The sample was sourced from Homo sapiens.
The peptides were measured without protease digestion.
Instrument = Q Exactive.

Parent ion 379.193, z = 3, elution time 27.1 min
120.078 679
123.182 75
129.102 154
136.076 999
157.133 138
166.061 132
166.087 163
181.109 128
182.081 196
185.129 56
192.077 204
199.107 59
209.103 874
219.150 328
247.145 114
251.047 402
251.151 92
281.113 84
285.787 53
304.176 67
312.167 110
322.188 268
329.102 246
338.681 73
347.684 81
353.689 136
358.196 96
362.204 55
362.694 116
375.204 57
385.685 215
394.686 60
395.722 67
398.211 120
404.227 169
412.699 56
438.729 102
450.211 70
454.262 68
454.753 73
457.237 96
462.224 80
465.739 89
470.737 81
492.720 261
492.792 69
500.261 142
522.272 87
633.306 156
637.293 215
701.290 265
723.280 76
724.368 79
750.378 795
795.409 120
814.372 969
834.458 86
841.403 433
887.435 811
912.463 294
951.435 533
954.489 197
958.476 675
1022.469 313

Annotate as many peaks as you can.
| m/z | ion |
|---|---|
| 136.076 | Y immonium |
| 814.372 | y6 |
| 887.435 | y7-CH4SO |
| 750.378 | y6-CH4SO |
| 958.476 | y8-CH4SO |
| 951.435 | y7 |
| 1022.469 | y8 |
| 322.188 | b3 |
| 701.290 | y5 |
| 637.293 | y5-CH4SO |
| 954.489 | b8 |
| 182.081 | y1 |
| 404.227 | b7++ |
| 157.133 | a2 |
| 304.176 | b3-H2O |
| 185.129 | b2 |

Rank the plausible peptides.
IAHLDRTM(+15.99)Y (99%)

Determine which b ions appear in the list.
b2, b3, b7 and b8.